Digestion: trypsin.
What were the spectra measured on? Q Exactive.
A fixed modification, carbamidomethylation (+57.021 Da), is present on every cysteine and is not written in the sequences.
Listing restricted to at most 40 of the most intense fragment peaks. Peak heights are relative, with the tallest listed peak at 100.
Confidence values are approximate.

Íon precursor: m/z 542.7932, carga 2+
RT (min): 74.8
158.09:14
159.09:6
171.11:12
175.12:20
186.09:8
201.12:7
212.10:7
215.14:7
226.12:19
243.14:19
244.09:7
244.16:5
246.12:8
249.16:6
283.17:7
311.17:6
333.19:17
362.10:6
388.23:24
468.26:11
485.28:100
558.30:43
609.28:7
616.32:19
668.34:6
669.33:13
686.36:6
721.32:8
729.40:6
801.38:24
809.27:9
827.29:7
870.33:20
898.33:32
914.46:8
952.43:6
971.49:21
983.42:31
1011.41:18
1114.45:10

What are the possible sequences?
LGIDQPQWK (confident)

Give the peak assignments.
immonium W (159.09), b_2 (171.11), y_2 (333.19), y_4 (558.30), y_5-NH3 (669.33), y_5 (686.36), y_6 (801.38), y_8 (971.49)

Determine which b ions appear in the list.
b2.

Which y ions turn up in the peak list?
y2, y4, y5, y6 and y8.

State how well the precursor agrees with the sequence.
Theoretical m/z 542.7929; mass error +0.5 ppm.

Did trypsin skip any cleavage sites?
Missed cleavages: none.